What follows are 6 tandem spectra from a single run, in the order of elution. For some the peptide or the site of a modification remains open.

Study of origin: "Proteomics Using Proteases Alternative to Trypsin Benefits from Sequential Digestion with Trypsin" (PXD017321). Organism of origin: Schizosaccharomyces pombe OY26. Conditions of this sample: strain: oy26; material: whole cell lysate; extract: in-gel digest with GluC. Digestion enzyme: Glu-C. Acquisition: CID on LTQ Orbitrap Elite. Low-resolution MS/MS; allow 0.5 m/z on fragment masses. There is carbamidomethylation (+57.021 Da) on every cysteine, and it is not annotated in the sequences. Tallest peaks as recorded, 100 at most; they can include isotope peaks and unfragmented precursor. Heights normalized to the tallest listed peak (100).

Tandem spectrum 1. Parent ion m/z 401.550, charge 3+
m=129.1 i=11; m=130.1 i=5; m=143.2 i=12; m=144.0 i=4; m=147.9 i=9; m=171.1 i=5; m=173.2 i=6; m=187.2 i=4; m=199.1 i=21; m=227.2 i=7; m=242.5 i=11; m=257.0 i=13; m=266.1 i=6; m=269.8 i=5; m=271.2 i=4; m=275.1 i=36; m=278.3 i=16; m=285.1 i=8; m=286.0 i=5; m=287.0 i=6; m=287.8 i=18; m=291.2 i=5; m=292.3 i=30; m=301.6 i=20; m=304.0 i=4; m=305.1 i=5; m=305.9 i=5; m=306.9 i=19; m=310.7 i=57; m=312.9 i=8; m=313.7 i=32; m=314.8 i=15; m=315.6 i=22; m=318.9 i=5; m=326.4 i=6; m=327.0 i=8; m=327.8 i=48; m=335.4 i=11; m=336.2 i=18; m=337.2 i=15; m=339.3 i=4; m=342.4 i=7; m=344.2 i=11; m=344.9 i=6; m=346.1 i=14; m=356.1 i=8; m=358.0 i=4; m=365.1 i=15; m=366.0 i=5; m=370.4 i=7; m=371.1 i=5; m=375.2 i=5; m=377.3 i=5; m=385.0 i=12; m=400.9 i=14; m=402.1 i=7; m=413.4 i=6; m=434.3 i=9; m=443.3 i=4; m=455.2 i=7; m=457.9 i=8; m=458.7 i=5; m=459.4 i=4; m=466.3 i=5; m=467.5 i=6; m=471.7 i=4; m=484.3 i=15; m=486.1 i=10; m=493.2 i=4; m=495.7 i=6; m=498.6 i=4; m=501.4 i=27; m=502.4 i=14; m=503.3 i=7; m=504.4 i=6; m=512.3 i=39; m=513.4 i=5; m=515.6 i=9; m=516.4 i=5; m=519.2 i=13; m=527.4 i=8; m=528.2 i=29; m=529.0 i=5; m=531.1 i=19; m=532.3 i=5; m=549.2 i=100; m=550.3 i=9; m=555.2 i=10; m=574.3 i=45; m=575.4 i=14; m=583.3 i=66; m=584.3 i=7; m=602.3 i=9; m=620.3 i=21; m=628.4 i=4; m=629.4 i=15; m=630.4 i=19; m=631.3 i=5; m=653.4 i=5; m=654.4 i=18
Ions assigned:
y1 +E	147.9
y3 +TK	377.3
y4 +G	434.3
y5 +N(deam)	549.2
y5(2+)	275.1
y6 +A	620.3
y6(2+)	310.7
y7(2+) +A	346.1
b2 +AA	143.2
b3 +K	271.2
b6 +AAV	512.3
b7 +A	583.3
b7(2+)	292.3
b8 +A	654.4
b8(2+)	327.8
b12(2+)	528.2
b6 M+1	513.4
y5 M+1	550.3
b7 M+1	584.3
Interpretation: AAKAAVAAN(deam)GTKE - 99%
Elemental formula: C50H87N15O19
Share of listed intensity explained: 39%

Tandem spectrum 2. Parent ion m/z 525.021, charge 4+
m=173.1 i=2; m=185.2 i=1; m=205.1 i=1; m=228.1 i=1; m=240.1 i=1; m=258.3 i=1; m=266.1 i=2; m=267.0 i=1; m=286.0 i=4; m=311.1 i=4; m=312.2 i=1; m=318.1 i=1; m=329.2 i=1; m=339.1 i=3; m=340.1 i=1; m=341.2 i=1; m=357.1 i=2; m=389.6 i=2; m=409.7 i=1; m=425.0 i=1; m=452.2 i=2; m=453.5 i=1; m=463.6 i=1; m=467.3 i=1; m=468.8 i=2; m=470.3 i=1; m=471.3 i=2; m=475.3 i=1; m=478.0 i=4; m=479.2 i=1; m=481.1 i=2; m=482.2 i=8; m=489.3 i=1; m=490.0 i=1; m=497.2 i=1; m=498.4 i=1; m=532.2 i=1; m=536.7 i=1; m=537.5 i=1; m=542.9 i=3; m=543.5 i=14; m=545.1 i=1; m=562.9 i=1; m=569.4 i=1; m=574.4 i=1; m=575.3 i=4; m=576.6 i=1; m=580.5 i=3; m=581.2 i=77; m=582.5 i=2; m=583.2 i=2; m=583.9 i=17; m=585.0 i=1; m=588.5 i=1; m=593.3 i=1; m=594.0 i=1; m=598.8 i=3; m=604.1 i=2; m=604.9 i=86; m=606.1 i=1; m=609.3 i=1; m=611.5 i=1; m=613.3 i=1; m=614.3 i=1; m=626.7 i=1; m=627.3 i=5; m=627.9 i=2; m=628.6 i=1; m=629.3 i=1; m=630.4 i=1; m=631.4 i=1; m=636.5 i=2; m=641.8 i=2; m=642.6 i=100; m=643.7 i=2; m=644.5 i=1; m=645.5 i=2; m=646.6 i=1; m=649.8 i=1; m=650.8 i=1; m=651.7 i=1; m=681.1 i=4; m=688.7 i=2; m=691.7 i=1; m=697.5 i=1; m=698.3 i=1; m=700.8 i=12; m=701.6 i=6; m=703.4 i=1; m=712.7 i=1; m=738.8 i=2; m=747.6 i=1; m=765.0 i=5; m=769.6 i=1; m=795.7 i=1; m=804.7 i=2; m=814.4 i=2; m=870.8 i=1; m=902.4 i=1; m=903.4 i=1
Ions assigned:
y5	583.2
y10(2+)	583.9
y13(2+) +KFS	765.0
y14(3+) +V	543.5
y15(3+) +I	581.2
y16(3+) +A	604.9
y17(3+) +L	642.6
b2 +GD	173.1
b3 +L	286.0
b4-H2O	339.1
y12(2+) or b13(2+)	700.8
Interpretation: GDLAIVKFSPNEQN(deam)KHIGE - 80% or GDLAIVKFSPN(deam)EQNKHIGE - 15% or GDLAIVKFSPNEQ(deam)NKHIGE - 5%

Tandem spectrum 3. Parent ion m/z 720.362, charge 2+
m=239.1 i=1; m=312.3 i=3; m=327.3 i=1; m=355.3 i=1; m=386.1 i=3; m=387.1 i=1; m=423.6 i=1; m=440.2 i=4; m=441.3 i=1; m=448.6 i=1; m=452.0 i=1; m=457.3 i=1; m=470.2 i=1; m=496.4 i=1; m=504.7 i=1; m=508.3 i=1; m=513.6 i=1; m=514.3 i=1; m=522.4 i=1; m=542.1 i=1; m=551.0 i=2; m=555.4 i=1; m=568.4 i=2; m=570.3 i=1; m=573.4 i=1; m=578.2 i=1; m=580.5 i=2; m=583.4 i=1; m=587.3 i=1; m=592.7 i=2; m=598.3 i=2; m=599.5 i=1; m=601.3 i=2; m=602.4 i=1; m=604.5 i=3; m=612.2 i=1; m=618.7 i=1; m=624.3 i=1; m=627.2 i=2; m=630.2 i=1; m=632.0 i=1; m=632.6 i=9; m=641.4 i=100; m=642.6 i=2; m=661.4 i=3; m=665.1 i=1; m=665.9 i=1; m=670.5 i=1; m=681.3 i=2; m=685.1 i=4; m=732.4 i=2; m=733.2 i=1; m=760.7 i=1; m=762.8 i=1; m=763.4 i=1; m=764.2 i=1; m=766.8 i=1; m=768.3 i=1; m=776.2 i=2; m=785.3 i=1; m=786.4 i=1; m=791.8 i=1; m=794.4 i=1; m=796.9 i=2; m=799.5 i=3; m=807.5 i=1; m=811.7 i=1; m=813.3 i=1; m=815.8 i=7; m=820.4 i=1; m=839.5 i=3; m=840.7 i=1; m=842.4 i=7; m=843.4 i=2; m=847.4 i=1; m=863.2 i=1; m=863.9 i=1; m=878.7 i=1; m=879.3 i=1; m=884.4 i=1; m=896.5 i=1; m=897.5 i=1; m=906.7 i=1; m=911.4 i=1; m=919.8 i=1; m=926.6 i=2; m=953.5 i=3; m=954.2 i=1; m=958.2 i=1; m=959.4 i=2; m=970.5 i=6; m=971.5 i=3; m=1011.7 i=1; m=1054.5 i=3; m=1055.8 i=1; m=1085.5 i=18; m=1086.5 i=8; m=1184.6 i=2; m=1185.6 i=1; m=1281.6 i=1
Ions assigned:
y3 +FGY	386.1
y5 +SQ	601.3
y7 +KL	842.4
y8 +Q	970.5
y9 +N(deam)	1085.5
y11(2+) +PV	641.4
y12(2+) +S	685.1
b6	598.3
b8 +KL	839.5
b10 +SQ	1054.5
y8-NH3	953.5
y11-H2O(2+)	632.6
y3 M+1	387.1
y5 M+1	602.4
y7 M+1	843.4
y8 M+1	971.5
y9 M+1	1086.5
Interpretation: ASPVN(deam)QKLSQFGY - 98%
Elemental formula: C65H98N16O21
Share of listed intensity explained: 60%

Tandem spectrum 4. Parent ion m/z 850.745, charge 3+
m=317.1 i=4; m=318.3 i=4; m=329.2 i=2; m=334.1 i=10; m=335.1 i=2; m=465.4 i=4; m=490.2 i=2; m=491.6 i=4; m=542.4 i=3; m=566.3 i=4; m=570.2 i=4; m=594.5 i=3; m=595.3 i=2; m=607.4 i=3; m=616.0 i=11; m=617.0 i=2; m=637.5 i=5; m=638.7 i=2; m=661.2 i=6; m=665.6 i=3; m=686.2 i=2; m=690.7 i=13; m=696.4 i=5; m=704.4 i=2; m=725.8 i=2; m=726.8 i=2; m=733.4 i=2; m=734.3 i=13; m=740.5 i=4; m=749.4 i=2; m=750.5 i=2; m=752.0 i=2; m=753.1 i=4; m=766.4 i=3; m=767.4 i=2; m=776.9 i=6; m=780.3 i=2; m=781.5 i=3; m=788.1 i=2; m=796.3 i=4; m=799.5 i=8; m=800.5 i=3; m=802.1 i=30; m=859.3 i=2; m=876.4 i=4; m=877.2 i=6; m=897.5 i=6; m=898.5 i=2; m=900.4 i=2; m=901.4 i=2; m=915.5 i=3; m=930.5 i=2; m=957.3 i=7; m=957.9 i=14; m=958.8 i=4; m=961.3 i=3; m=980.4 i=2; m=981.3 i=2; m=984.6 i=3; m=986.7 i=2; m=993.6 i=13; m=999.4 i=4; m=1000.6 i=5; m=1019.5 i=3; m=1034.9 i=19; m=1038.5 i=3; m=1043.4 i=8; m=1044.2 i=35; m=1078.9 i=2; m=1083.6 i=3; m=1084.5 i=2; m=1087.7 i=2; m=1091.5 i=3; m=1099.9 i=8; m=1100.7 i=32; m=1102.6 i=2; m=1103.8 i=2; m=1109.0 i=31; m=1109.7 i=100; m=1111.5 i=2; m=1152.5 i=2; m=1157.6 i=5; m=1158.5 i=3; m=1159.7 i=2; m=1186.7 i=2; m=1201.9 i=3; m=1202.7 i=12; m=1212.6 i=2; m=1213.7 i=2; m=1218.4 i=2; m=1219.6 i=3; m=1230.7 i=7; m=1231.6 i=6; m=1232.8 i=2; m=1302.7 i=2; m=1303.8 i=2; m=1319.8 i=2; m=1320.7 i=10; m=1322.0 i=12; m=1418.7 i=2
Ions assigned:
y2 +WE	334.1
y3 +M	465.4
y4 +T	566.3
y5 +A	637.5
y11	1230.7
y11(2+)	616.0
y20(2+)	1111.5
b7	799.5
b10 +TVT	1100.7
b11 +G	1157.6
b12 +Y	1320.7
b18(2+)	957.9
b21(2+) +ATM	1109.0
y11-H2O	1212.6
b10-NH3	1083.6
b12-H2O	1302.7
b20-H2O(2+) or b20-NH3(2+)	1034.9
b7 M+1	800.5
b10-NH3 M+1	1084.5
b11 M+1	1158.5
y11-H2O M+1	1213.7
y11 M+1	1231.6
b12-H2O M+1	1303.8
Interpretation: TQVNQN(deam)ITVTGYPGDKPVATMWE - 45% or TQVN(deam)QNITVTGYPGDKPVATMWE - 40% or TQVNQ(deam)NITVTGYPGDKPVATMWE - 10%

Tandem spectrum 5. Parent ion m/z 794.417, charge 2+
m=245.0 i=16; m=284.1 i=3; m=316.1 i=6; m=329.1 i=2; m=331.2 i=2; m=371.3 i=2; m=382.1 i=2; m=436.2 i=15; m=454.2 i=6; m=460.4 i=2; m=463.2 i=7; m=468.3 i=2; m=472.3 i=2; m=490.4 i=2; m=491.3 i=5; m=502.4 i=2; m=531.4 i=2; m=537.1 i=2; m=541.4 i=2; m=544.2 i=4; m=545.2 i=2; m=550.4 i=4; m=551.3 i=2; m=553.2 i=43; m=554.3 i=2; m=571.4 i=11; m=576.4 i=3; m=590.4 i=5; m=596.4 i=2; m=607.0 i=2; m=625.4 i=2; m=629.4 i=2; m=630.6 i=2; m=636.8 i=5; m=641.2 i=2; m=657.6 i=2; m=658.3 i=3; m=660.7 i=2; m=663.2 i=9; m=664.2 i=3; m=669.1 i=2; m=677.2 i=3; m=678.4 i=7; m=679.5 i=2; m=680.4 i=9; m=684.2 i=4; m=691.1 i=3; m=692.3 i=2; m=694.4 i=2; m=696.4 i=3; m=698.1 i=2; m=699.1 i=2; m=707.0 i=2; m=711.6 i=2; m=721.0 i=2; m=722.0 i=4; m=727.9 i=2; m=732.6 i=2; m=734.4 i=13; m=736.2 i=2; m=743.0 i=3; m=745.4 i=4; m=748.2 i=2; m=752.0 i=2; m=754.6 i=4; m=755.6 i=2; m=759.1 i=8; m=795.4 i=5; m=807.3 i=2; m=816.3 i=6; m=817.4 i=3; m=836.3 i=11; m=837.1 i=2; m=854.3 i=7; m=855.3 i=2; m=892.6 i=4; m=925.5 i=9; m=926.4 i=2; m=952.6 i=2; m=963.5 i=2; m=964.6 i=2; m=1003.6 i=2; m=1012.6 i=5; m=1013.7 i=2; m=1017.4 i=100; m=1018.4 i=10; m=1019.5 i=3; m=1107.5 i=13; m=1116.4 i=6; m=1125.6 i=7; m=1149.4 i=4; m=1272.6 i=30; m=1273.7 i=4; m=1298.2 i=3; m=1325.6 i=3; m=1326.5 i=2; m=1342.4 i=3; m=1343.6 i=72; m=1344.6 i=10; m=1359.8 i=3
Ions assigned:
y2 +PE	245.0
y3 +A	316.1
y4 +F	463.2
y5 +I	576.4
y6 +S	663.2
y7 +A	734.4
y10 +PSV	1017.4
y11 +V	1116.4
b3 +(+26)-VAS	284.1
b6 +STV	571.4
b9 +PSV	854.3
b10 +A	925.5
b11 +S	1012.6
b12 +I	1125.6
b13 +F	1272.6
b14 +A	1343.6
b5-H2O	454.2
b6-H2O	553.2
b9-H2O	836.3
b12-H2O	1107.5
b14-H2O	1325.6
b6-H2O M+1	554.3
y6 M+1	664.2
b9-H2O M+1	837.1
b9 M+1	855.3
b10 M+1	926.4
b11 M+1	1013.7
y10 M+1	1018.4
b13 M+1	1273.7
b14-H2O M+1	1326.5
b14 M+1	1344.6
Interpretation: (+26)-VASSTVPSVASIFAPE - 80%

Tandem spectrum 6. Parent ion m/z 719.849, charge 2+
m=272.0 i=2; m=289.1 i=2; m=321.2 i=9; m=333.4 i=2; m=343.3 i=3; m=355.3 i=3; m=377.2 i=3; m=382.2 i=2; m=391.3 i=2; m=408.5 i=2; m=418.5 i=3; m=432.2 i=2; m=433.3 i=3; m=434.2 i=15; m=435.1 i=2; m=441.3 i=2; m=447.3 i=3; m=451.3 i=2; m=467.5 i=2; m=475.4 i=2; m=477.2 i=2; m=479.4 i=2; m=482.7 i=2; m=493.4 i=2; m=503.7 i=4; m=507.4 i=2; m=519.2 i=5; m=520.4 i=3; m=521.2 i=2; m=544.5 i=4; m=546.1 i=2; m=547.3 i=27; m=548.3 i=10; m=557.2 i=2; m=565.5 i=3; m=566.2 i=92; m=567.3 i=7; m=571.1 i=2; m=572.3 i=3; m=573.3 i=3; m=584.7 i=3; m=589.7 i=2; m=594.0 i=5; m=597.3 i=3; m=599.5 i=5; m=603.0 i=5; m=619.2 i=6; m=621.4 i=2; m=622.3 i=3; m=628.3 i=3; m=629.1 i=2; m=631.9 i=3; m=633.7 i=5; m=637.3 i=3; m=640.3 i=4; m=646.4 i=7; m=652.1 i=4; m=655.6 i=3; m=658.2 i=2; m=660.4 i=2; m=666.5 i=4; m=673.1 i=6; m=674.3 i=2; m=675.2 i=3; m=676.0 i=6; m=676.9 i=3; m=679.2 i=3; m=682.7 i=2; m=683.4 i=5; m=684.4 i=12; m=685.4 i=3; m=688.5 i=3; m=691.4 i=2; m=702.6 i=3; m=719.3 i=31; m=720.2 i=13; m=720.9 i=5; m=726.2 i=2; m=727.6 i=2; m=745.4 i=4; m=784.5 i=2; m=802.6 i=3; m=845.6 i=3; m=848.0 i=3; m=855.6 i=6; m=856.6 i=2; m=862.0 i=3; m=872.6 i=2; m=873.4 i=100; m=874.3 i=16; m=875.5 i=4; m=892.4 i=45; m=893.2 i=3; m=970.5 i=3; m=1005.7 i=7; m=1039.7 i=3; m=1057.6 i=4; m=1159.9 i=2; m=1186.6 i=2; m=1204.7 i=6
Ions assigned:
y3 +FSE	382.2
y5 +PS	566.2
y6 +A	637.3
y9 +PTG	892.4
b2 +(+26)-FM(ox)	321.2
b3 +I	434.2
b4 +L	547.3
b6 +PT	745.4
b8 +GA	873.4
b9 +P	970.5
b10 +S	1057.6
b11 +F	1204.7
y4-H2O	451.3
b11-H2O	1186.6
b3 M+1	435.1
y5 M+1	567.3
b8 M+1	874.3
y9 M+1	893.2
Interpretation: (+26)-FM(ox)ILPTGAPSFSE - 90%
Share of listed intensity explained: 53%